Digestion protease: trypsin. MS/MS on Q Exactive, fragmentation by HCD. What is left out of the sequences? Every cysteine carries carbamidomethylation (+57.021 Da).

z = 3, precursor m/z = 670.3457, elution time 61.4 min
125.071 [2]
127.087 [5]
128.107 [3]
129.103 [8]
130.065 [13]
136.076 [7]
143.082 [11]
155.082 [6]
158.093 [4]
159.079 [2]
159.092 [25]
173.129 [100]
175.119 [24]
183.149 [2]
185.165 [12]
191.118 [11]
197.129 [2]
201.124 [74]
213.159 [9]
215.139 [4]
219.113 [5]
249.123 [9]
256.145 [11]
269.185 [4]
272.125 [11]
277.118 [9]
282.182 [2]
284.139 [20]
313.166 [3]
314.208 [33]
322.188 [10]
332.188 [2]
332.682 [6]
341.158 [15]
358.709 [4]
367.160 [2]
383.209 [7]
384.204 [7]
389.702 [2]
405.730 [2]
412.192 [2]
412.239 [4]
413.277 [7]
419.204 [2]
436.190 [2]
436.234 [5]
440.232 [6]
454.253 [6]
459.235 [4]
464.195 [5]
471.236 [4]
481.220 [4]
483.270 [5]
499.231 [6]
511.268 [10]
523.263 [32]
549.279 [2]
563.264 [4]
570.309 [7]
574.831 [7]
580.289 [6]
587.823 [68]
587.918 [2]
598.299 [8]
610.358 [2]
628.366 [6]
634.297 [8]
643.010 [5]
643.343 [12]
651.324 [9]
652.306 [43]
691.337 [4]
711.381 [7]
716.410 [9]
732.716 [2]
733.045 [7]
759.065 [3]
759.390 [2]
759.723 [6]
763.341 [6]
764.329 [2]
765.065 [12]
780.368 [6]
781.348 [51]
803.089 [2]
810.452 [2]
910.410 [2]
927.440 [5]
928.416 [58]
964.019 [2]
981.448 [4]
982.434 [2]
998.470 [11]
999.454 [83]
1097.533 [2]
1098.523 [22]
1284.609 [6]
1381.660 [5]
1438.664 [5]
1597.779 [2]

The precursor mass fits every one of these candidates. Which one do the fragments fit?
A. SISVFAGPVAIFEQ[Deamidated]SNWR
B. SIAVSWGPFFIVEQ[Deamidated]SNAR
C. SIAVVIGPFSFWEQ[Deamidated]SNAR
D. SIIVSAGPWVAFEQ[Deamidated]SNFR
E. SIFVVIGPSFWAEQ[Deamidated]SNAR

The peptide is SIIVSAGPWVAFEQ[Deamidated]SNFR (D).

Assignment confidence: very high
Identified fragments:
m/z 175.119: y1
m/z 322.188: y2
m/z 436.234: y3
m/z 523.263: y4
m/z 652.306: y5
m/z 781.348: y6
m/z 928.416: y7
m/z 999.454: y8
m/z 1098.523: y9
m/z 1284.609: y10
m/z 1381.660: y11
m/z 691.337: y11(2+)
m/z 1438.664: y12
m/z 201.124: b2
m/z 314.208: b3
m/z 413.277: b4
m/z 628.366: b7
m/z 158.093: y1-NH3
m/z 419.204: y3-NH3
m/z 634.297: y5-H2O
m/z 763.341: y6-H2O
m/z 764.329: y6-NH3
m/z 910.410: y7-H2O
m/z 981.448: y8-H2O
m/z 982.434: y8-NH3
m/z 610.358: b7-H2O
m/z 173.129: a2
m/z 127.087: int(GP-CO)
m/z 155.082: int(GP)
m/z 185.165: int(IV-CO)
m/z 191.118: int(AF-CO)
m/z 213.159: int(IV)
m/z 219.113: int(AF)
m/z 249.123: int(FE-CO)
m/z 256.145: int(PW-CO)
m/z 277.118: int(FE)
m/z 284.139: int(PW)
m/z 383.209: int(PWV)
m/z 440.232: int(GPWV)
m/z 159.092: immonium W